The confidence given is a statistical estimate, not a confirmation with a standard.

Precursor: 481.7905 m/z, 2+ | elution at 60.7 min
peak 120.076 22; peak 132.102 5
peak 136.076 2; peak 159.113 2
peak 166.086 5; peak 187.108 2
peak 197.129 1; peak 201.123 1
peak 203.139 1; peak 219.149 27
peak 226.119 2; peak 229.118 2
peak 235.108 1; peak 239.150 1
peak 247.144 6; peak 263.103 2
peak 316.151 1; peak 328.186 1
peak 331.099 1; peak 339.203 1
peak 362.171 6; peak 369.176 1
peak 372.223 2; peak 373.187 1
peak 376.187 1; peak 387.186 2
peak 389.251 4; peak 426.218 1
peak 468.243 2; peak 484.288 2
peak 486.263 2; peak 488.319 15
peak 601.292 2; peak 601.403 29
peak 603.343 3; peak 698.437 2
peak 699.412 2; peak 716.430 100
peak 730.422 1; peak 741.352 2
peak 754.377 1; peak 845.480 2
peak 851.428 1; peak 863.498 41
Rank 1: VFDLVRTL
P(correct): 99%
Modifications: none
Chemical formula: C45H75N11O12
Error: +7.0 ppm
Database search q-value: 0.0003
Organism: Homo sapiens
Measured neutral mass: 961.566 Da
Peaks accounted for: 716.43 is y6, 863.50 is y7, 601.40 is y5, 219.15 is a2, 488.32 is y4, 247.14 is b2, 362.17 is b3, 132.10 is y1, 389.25 is y3, 484.29 is internal DLVR, 263.10 is internal FD, 372.22 is y3-NH3, 229.12 is internal DL, 845.48 is y7-H2O, 376.19 is internal FDL, 235.11 is internal FD-CO, 730.42 is b6, 328.19 is internal DLV, 201.12 is internal DL-CO

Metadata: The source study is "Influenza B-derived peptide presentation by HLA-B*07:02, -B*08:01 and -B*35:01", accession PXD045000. Species of origin: Homo sapiens. Recorded for this sample: strain: C1R.B*35:01; material: B-lymphoblastoid cells; genotype: transfected with HLA-B*35:01; treatment: uninfected; extract: HLA class I peptides immunopurified with W6/32 antibody; fraction: pool 1. Enzyme field: none; sample not digested. Mass spectrometer used: Q Exactive.